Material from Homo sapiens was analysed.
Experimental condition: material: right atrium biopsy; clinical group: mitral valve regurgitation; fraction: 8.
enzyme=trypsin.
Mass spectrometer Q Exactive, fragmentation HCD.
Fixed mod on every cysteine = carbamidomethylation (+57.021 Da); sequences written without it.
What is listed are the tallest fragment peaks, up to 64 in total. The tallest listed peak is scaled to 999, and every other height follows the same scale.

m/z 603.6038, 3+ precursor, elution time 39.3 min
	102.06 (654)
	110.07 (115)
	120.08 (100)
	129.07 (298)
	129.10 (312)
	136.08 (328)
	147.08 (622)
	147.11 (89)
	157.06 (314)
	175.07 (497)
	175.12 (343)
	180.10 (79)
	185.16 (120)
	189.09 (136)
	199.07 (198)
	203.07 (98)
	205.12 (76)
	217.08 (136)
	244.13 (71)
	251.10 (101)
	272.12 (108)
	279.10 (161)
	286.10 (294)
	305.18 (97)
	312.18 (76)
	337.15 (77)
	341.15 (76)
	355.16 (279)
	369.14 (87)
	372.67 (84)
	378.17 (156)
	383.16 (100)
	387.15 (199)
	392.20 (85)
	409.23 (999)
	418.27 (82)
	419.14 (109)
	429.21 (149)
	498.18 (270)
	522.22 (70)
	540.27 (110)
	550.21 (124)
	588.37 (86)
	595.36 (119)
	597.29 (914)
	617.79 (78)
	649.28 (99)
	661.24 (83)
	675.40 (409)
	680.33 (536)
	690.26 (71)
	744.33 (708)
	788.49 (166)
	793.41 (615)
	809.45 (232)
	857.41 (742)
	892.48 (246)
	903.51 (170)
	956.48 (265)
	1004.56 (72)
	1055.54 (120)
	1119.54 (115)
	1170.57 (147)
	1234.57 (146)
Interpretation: SSEN[Deamidated]GVDYVIM[Oxidation]GMPHR, near certain, 98%
Formula: C75H117N21O27S2; Calculated mass: 1807.7869 Da; Intensity explained: 74%; Bond coverage: 12 of 15; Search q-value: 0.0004; Precursor neutral mass: 1807.790 Da; Residues the ladder does not order: E3-N4, G5-V6
Interpreted peaks:
102.06	imm E
110.07	imm H
136.08	imm Y
147.08	a2
157.06	b2-H2O
175.07	b2
175.12	y1
189.09	internal SE-CO
199.07	internal SE-H2O
205.12	y3++
217.08	internal SE
251.10	internal DY-CO
272.12	internal N[Deamidated]GV
279.10	internal DY
286.10	b3-H2O
312.18	y2
372.67	y6++
378.17	internal VDY
387.15	internal N[Deamidated]GVD
392.20	y3-NH3
409.23	y3
419.14	b4
429.21	y7++
540.27	y4
597.29	y5
617.79	y10++
680.33	y6-CH4SO
690.26	b7
744.33	y6
793.41	y7-CH4SO
857.41	y7
892.48	y8-CH4SO
956.48	y8
1055.54	y9-CH4SO
1119.54	y9
1170.57	y10-CH4SO
1234.57	y10